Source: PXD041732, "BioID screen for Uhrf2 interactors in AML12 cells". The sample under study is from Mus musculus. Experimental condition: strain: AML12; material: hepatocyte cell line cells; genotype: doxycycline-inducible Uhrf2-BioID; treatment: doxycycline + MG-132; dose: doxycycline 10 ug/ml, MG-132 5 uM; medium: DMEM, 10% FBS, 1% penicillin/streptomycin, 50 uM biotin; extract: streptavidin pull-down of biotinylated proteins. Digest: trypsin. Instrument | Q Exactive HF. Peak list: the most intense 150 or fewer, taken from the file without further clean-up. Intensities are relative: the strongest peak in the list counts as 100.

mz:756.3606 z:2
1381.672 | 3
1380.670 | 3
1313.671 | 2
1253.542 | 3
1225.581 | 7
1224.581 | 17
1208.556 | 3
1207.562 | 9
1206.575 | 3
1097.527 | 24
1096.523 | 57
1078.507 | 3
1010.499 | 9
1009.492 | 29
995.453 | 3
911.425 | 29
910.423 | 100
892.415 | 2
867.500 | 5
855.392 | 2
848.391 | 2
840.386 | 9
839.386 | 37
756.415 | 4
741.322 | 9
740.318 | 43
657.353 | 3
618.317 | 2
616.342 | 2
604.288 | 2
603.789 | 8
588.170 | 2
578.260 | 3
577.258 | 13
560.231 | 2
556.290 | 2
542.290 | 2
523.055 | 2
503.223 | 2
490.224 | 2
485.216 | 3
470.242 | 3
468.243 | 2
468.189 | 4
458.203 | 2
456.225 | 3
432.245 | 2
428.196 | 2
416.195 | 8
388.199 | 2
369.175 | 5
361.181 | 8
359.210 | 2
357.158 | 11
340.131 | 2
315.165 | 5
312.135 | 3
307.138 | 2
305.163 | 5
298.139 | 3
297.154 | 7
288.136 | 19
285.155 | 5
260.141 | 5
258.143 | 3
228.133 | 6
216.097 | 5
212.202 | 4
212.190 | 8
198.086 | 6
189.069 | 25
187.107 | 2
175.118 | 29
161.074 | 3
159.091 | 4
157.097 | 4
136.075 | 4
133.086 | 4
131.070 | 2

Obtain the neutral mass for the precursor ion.
1510.707 Da [(m/z − 1.00728) × 2].

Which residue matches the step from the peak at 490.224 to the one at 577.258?
The gap equals 87.034 and corresponds to serine (S), which has a residue mass of 87.032.

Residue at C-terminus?
That is arginine (R).

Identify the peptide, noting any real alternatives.
MGVQSVAVYSEADR (high, 99%)

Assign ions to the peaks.
136.075 [Imm-Y] | 157.097 [internal GV] | 161.074 [a2] | 175.118 [y1] | 187.107 [internal SV] | 189.069 [b2] | 198.086 [internal QS-H2O] | 216.097 [internal QS] | 228.133 [internal VQ] | 258.143 [internal SVA] | 260.141 [a3] | 285.155 [internal GVQ] | 288.136 [b3] | 297.154 [internal VQS-H2O] | 315.165 [internal VQS] | 361.181 [y3] | 388.199 [a4] | 416.195 [b4] | 485.216 [b5-H2O] | 490.224 [y4] | 503.223 [b5] | 560.231 [y5-NH3] | 577.258 [y5] | 578.260 [y5 iso1] | 603.789 [y11-H2O²⁺] | 604.288 [y11-H2O²⁺ iso1] | 740.318 [y6] | 741.322 [y6 iso1] | 839.386 [y7] | 840.386 [y7 iso1] | 892.415 [y8-H2O] | 910.423 [y8] | 911.425 [y8 iso1] | 1009.492 [y9] | 1010.499 [y9 iso1] | 1078.507 [y10-H2O] | 1096.523 [y10] | 1097.527 [y10 iso1] | 1206.575 [y11-H2O] | 1207.562 [y11-NH3] | 1208.556 [y11-NH3 iso1] | 1224.581 [y11] | 1225.581 [y11 iso1] | 1380.670 [y13] | 1381.672 [y13 iso1]

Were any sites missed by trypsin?
The peptide contains none.